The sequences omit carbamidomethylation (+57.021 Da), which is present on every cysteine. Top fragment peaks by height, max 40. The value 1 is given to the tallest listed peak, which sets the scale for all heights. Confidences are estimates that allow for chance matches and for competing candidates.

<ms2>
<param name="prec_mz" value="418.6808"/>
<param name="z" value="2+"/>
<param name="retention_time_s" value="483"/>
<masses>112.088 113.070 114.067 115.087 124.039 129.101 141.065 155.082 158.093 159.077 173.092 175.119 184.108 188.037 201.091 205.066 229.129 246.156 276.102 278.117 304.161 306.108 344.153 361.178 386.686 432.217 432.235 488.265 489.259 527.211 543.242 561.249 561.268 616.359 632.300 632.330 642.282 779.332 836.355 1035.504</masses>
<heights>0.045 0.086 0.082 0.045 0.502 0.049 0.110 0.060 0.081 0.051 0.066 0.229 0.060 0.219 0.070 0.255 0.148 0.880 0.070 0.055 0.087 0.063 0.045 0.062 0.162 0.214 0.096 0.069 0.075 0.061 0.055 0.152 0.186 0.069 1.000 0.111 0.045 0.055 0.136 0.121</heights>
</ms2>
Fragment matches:
  632.300 y6
  246.156 y2
  205.066 b2
  175.119 y1
  432.217 y4
  561.268 y5
  386.686 precursor-CH4SO^2+
  229.129 y2-NH3
  836.355 precursor
  141.065 b2-CH4SO
  158.093 y1-NH3
  276.102 b3
  361.178 y3
  527.211 b6-CH4SO
  779.332 y7
  543.242 y5-H2O
  112.088 immonium R-NH3
  344.153 y3-NH3
Ranked matches: {"GM(ox)AEADAR": "confident, 99%"}
Modifications: oxidation on M2; Chemical formula: C31H53N11O14S; Precursor mass error: -2.8 ppm; Matched intensity: 63%; Cleavages seen: 7 of 7; Precursor neutral mass: 835.347 Da

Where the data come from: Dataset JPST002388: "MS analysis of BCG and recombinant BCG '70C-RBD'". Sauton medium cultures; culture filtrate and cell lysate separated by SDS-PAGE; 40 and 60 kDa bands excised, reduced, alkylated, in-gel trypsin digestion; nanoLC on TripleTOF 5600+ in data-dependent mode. Sample details: organism: Mycobacterium bovis BCG; medium: Sauton medium; extract: SDS-PAGE gel band, in-gel trypsin digest. The protease here was trypsin. Mass spectrometer used: TripleTOF 5600.